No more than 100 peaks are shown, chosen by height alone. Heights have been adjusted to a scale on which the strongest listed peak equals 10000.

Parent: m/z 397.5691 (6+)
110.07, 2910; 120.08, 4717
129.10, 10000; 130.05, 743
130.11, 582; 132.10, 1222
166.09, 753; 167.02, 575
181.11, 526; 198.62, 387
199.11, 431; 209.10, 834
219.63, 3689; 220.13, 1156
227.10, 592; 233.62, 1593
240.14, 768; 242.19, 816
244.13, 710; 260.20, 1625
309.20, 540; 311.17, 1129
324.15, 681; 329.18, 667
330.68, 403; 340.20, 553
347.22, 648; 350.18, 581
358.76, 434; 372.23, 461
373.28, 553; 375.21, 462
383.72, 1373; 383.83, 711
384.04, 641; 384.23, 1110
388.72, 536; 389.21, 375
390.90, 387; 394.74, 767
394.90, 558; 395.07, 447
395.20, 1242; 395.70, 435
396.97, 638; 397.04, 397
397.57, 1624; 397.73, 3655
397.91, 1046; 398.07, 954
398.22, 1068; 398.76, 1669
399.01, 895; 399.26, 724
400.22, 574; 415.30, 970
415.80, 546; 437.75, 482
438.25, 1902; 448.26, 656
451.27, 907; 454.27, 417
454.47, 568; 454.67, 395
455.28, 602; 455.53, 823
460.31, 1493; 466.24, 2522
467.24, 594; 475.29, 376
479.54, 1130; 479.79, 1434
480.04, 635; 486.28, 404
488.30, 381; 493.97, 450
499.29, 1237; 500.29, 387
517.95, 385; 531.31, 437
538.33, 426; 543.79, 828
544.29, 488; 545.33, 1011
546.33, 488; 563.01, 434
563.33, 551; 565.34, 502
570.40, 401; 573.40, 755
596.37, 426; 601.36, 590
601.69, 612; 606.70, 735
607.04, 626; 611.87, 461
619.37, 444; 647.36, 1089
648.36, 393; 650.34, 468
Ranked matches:
#1 [+42.0106]-SKAHPPELKKFMDKKLSLKL	99%
Mods: acetylation on the N-terminus | Theoretical neutral mass: 2379.3712 Da | Error: -0.1 ppm | Share of listed intensity explained: 36%
Fragment matches: 132.10 = y1 | 260.20 = y2 | 373.28 = y3 | 460.31 = y4 | 573.40 = y5 | 415.30 = y7(2+) | 538.33 = y9(2+) | 611.87 = y10(2+) | 606.70 = y15(3+) | 130.05 = b1 | 329.18 = b3 | 466.24 = b4 | 233.62 = b4(2+) | 330.68 = b6(2+) | 395.20 = b7(2+) | 517.95 = b13(3+) | 242.19 = y2-18 | 240.14 = b2-18 | 311.17 = b3-18 | 438.25 = a4 | 394.74 = parent-17(6+) | 397.57 = parent(6+) | 372.23 = internal DKK | 565.34 = internal PPELK | 110.07 = Imm-H | 120.08 = Imm-F | 394.90 = parent-17(6+) M+1 | 395.07 = parent-17(6+) M+2 | 395.70 = b7(2+) M+1 | 415.80 = y7(2+) M+1 | 467.24 = b4 M+1 | 607.04 = y15(3+) M+1

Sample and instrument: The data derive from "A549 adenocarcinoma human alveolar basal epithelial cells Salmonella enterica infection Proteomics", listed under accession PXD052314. Species listed for the study: Escherichia coli and Homo sapiens. The sample: strain: A549; material: cells. Keep in mind that nobody digested this sample with a protease before measuring it. Fragmentation by HCD; spectra measured on Orbitrap Exploris 480.